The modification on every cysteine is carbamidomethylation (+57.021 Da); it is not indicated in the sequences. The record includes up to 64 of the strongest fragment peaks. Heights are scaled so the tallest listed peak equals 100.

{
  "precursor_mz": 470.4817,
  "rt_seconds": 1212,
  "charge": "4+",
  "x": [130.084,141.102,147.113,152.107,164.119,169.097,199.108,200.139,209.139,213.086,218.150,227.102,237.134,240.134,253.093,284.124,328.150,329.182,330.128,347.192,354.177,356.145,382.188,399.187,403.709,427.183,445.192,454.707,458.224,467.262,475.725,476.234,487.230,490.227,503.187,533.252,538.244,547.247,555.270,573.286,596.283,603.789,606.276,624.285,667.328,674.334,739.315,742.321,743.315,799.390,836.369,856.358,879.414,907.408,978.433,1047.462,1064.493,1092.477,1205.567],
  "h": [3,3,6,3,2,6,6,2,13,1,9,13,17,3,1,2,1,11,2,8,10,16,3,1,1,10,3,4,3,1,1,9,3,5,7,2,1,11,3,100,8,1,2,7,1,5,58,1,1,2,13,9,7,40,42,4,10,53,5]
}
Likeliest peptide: HVYSHDPAANLTPEEAK - firm, 99%
Molecular formula: C82H123N23O28; Calculated monoisotopic mass: 1877.8908 Da; Error: +3.7 ppm; Intensity explained: 89%; Backbone bonds with an ion: 14 of 16; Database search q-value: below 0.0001; Order taken from the database: H1-V2, Y3-S4
Annotation: 130.084 is y1-NH3 | 141.102 is internal PA-CO | 147.113 is y1 | 169.097 is internal PA | 199.108 is internal TP | 200.139 is y2-H2O | 209.139 is a2 | 213.086 is internal DP | 218.150 is y2 | 227.102 is internal PE | 237.134 is b2 | 240.134 is internal PAA | 253.093 is internal HD | 284.124 is internal DPA | 328.150 is internal TPE | 329.182 is y3-H2O | 330.128 is internal EEA | 347.192 is y3 | 354.177 is internal PAAN | 356.145 is internal PEE | 382.188 is b3-H2O | 427.183 is internal PEEA | 458.224 is y4-H2O | 467.262 is internal PAANL | 476.234 is y4 | 487.230 is b4 | 503.187 is internal YSHD | 555.270 is y5-H2O | 573.286 is y5 | 606.276 is b5-H2O | 624.285 is b5 | 674.334 is y6 | 739.315 is b6 | 836.369 is b7 | 879.414 is a8 | 907.408 is b8 | 978.433 is b9 | 1064.493 is a10 | 1092.477 is b10 | 1205.567 is b11

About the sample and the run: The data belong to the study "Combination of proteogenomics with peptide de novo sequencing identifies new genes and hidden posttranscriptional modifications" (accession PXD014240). Derived from Sordaria macrospora. Sample conditions: strain: R19027 (wild type); genotype: wild type; genome: PRJNA391581; material: mycelium; time: 7 days; medium: BMM liquid medium; method: trypsin digestion, pH 8. Protease used: trypsin.